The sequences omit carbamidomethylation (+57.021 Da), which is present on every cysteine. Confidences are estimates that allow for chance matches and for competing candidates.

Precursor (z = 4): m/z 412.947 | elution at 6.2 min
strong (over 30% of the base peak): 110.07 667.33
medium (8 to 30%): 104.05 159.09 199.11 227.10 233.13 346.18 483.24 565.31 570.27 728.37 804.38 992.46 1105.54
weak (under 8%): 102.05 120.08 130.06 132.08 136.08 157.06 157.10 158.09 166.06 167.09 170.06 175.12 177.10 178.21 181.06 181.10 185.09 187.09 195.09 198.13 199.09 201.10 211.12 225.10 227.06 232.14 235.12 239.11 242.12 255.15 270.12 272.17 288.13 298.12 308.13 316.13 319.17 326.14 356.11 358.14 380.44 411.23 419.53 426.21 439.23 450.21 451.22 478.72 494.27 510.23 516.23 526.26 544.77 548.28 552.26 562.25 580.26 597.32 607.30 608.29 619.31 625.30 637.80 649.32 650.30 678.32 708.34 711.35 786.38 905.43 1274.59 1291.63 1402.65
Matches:
1. MPEWLSTHPSHGNR (confident)
Molecular formula: C71H105N23O21S
Calculated mass: 1647.7576 Da
Share of listed intensity explained: 74%
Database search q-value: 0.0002
Neutral mass: 1647.759 Da
Explained peaks: 175.12: y1 | 346.18: y3 | 483.24: y4 | 242.12: y4++ | 570.27: y5 | 667.33: y6 | 804.38: y7 | 905.43: y8 | 992.46: y9 | 1105.54: y10 | 1291.63: y11 | 358.14: b3 | 158.09: y1-NH3 | 552.26: y5-H2O | 649.32: y6-H2O | 650.30: y6-NH3 | 786.38: y7-H2O | 1274.59: y11-NH3 | 637.80: y11-NH3++ | 1402.65: y12-H2O | 201.10: a2 | 157.10: int PS-CO | 167.09: int HG-CO | 185.09: int PS | 195.09: int HG | 199.11: int PE-CO | 211.12: int TH-CO | 225.10: int SH | 227.10: int PE | 235.12: int HP | 239.11: int TH | 288.13: int EW-CO | 298.12: int EW-H2O | 308.13: int STH-H2O | 316.13: int EW | 326.14: int STH | 439.23: int LSTH | 526.26: int PEWL | 102.05: imm(E) | 104.05: imm(M) | 110.07: imm(H) | 159.09: imm(W)

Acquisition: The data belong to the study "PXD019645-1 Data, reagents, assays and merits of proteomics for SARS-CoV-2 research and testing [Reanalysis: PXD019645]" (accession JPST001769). Digested with trypsin. The instrument was Orbitrap Fusion Lumos.